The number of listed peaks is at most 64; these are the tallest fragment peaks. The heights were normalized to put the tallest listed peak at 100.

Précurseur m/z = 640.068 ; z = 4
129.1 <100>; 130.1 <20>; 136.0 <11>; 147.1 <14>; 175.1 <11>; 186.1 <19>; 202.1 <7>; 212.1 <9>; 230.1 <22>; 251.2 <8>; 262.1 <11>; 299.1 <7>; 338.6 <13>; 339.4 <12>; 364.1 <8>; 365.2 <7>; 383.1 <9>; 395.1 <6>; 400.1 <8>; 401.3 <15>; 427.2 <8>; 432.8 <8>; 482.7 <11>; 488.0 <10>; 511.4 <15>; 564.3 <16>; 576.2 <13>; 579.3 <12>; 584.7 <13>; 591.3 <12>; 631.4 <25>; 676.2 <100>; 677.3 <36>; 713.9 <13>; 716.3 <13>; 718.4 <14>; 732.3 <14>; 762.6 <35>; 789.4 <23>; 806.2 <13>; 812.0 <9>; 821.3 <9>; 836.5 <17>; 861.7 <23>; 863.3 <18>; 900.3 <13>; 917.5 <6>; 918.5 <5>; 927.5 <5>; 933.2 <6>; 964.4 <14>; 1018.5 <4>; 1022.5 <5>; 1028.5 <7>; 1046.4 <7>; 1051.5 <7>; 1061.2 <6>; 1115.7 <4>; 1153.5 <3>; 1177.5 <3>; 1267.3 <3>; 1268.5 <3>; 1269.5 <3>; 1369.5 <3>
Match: SGKPSELHPTFDENTKIPSTESR (99%)
PTMs: none; Calculated mass: 2556.2456 Da; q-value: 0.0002; From protein: Kinetochore-associated protein 1 isoform X1 (kntc1.L, A0A1L8I190); Residues: 1038-1060; Species: Xenopus laevis; Neutral mass: 2556.243 Da
Peak labels:
* 175.1 = y(1)
* 262.1 = y(2)
* 338.6 = y(6)(2+)
* 395.1 = y(7)(2+)
* 579.3 = y(5)
* 591.3 = b(11)(2+)
* 631.4 = y(11)(2+)
* 676.2 = y(6)
* 677.3 = y(6) M+1
* 762.6 = y(13)(2+) or y(20)(3+)
* 789.4 = y(7)
* 812.0 = b(15)-H2O(2+)
* 821.3 = b(15)(2+)
* 836.5 = b(8)
* 861.7 = y(15)(2+)
* 917.5 = y(8)
* 1018.5 = y(9)
* 1051.5 = y(18)(2+)
* 1115.7 = y(10)-NH3

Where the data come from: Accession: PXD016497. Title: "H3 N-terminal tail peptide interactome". The sample material stems from Xenopus laevis. The sample: material: egg extract; extract: biotinylated H3.3 N-terminal tail peptide pull-down, streptavidin beads. The digestion used trypsin. Instrument and fragmentation method: Orbitrap Fusion, HCD. Low-resolution MS/MS; allow 0.5 m/z on fragment masses.